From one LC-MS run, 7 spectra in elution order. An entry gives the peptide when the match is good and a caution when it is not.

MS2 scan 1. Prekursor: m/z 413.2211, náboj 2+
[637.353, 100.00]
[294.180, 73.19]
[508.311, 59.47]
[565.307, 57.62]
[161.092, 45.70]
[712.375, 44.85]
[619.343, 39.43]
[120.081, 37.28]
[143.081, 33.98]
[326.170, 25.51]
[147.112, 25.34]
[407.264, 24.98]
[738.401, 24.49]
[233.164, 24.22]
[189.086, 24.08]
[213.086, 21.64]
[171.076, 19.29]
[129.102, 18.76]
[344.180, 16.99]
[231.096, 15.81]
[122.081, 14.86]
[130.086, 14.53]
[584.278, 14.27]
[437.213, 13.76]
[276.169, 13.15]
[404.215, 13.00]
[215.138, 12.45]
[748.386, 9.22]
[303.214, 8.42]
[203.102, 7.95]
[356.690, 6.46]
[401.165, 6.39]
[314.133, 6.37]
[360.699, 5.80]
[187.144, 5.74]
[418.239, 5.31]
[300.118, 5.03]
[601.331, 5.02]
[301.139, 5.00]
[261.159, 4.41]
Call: STETLFK
Assignment confidence: confident
Explained intensity: 75%
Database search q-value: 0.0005
Assigned peaks:
* 120.081 = F immonium
* 129.102 = y1-H2O
* 130.086 = y1-NH3
* 147.112 = y1
* 161.092 = a2
* 171.076 = b2-H2O
* 187.144 = internal TL-CO
* 189.086 = b2
* 203.102 = internal TE-CO
* 213.086 = internal TE-H2O
* 215.138 = internal TL
* 231.096 = internal TE
* 233.164 = internal LF-CO
* 261.159 = internal LF
* 276.169 = y2-H2O
* 294.180 = y2
* 300.118 = b3-H2O
* 326.170 = internal ETL-H2O
* 344.180 = internal ETL
* 360.699 = y6-H2O²⁺
* 401.165 = b4-H2O
* 404.215 = prec-H2O²⁺
* 407.264 = y3
* 508.311 = y4
* 619.343 = y5-H2O
* 637.353 = y5
* 738.401 = y6

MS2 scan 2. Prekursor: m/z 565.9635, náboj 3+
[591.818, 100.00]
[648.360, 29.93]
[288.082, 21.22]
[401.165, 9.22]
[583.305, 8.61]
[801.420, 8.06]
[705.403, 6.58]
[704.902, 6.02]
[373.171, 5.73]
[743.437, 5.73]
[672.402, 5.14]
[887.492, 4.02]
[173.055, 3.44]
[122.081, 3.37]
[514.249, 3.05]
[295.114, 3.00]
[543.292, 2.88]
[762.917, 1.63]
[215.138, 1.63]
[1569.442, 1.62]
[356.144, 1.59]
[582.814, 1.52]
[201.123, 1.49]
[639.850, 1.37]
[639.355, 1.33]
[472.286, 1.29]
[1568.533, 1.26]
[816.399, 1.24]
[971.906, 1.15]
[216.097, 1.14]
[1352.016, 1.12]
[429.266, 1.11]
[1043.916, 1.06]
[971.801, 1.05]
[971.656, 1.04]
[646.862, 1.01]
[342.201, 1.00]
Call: DGDILPGARPSGGGITGR
Assignment confidence: fairly confident
Explained intensity: 84%
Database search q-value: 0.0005
Assigned peaks:
* 173.055 = b2
* 215.138 = internal IT
* 288.082 = b3
* 342.201 = internal DIL
* 373.171 = a4
* 401.165 = b4
* 514.249 = b5
* 543.292 = y12²⁺
* 582.814 = y13-H2O²⁺
* 583.305 = y13-NH3²⁺
* 591.818 = y13²⁺
* 639.355 = y14-H2O²⁺
* 639.850 = y14-NH3²⁺
* 648.360 = y14²⁺
* 704.902 = y15²⁺
* 705.403 = y15²⁺ 13C
* 801.420 = y9

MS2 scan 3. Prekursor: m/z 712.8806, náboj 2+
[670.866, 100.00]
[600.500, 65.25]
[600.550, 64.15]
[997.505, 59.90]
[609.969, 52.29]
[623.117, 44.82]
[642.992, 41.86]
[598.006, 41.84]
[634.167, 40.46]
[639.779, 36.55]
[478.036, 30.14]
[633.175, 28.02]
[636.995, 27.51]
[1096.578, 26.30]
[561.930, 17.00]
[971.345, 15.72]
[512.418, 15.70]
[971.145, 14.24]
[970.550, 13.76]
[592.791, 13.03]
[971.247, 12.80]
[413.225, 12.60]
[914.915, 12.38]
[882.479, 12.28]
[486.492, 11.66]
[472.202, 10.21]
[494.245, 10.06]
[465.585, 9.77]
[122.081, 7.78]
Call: LSQVDNELLHTR
Assignment confidence: fairly confident
Explained intensity: 13%
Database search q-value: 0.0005
Assigned peaks:
* 413.225 = y3
* 882.479 = y7
* 997.505 = y8
* 1096.578 = y9

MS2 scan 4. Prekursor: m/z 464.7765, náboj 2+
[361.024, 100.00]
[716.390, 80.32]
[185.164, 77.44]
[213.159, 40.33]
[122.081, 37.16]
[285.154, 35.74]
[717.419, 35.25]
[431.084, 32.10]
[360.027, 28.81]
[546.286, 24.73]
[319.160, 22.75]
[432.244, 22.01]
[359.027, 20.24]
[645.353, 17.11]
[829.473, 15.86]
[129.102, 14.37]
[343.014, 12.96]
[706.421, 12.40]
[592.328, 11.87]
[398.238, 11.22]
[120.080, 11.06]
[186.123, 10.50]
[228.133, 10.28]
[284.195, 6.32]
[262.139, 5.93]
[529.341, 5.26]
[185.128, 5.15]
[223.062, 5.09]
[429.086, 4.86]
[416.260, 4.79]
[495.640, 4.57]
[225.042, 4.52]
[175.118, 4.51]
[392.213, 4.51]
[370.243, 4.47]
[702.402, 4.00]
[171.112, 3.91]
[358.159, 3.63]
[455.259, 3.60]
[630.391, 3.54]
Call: VLAVNIGKD
Assignment confidence: confident
Explained intensity: 51%
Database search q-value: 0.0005
Assigned peaks:
* 171.112 = internal AV
* 185.128 = internal LA
* 185.164 = a2
* 186.123 = internal GK
* 213.159 = b2
* 228.133 = internal NI
* 262.139 = y2
* 284.195 = b3
* 285.154 = internal AVN
* 319.160 = y3
* 398.238 = internal LAVN
* 432.244 = y4
* 546.286 = y5
* 645.353 = y6
* 716.390 = y7
* 829.473 = y8

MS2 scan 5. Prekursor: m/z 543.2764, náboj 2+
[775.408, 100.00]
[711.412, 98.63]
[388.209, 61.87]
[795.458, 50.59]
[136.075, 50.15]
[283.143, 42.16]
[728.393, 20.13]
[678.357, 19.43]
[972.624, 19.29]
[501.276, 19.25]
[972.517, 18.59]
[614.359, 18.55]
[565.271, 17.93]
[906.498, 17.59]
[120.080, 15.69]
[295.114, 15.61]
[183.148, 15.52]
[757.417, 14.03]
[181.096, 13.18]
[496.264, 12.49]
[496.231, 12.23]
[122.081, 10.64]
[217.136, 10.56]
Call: FYPLM[Oxidation]TAAR
Assignment confidence: fairly confident
Explained intensity: 66%
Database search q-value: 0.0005
Assigned peaks:
* 120.080 = F immonium
* 136.075 = Y immonium
* 283.143 = y5²⁺
* 388.209 = y7²⁺
* 501.276 = y5-CH4SO
* 565.271 = y5
* 614.359 = y6-CH4SO
* 678.357 = y6
* 711.412 = y7-CH4SO
* 775.408 = y7

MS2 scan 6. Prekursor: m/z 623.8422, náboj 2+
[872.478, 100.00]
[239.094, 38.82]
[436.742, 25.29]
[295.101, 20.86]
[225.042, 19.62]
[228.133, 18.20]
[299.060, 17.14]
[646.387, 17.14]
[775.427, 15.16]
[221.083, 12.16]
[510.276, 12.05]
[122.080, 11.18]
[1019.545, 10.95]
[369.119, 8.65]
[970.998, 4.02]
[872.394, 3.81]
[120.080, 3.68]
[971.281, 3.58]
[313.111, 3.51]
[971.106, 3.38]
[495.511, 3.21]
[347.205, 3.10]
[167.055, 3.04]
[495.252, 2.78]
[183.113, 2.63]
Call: AGVFPEGSLTLR
Assignment confidence: fairly confident
Explained intensity: 56%
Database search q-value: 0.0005
Assigned peaks:
* 120.080 = F immonium
* 228.133 = b3
* 436.742 = y8²⁺
* 510.276 = y9²⁺
* 646.387 = y6
* 775.427 = y7
* 872.478 = y8
* 1019.545 = y9

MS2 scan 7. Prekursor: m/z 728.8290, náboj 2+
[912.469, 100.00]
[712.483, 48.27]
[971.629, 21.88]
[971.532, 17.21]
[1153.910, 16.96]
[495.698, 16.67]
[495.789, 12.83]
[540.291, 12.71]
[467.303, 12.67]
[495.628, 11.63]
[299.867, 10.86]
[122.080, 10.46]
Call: EGDENPFQFAFR
Assignment confidence: tentative
Assigned peaks:
* 540.291 = y4
* 912.469 = y7

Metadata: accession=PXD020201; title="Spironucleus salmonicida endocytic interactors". The sample comes from Spironucleus salmonicida. Conditions of this sample: extract: native anti-HA co-immunoprecipitation eluate. Protease used: trypsin. The mass spectrometer was Orbitrap Fusion Lumos.